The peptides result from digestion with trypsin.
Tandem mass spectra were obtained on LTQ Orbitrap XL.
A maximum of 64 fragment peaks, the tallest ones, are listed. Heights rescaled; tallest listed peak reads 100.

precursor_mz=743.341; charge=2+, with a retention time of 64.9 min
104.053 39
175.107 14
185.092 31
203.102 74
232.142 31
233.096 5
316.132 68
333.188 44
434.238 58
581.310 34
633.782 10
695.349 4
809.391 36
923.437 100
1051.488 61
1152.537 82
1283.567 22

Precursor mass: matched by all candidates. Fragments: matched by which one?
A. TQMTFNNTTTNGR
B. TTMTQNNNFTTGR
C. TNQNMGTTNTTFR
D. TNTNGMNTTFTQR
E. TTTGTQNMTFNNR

Answer: B
Matching b and y ions: 1 for A, 11 for B, 0 for C, 0 for D and 2 for E.

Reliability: 99%
Ion assignments: 923.437: y8; 1152.537: y10; 203.102: b2; 316.132: b3-H2O; 1051.488: y9; 434.238: y4; 333.188: y3; 104.053: immonium M; 809.391: y7; 581.310: y5; 185.092: b2-H2O; 232.142: y2; 1283.567: y11; 175.107: a2; 633.782: y11-NH3²⁺; 233.096: TM internal; 695.349: y6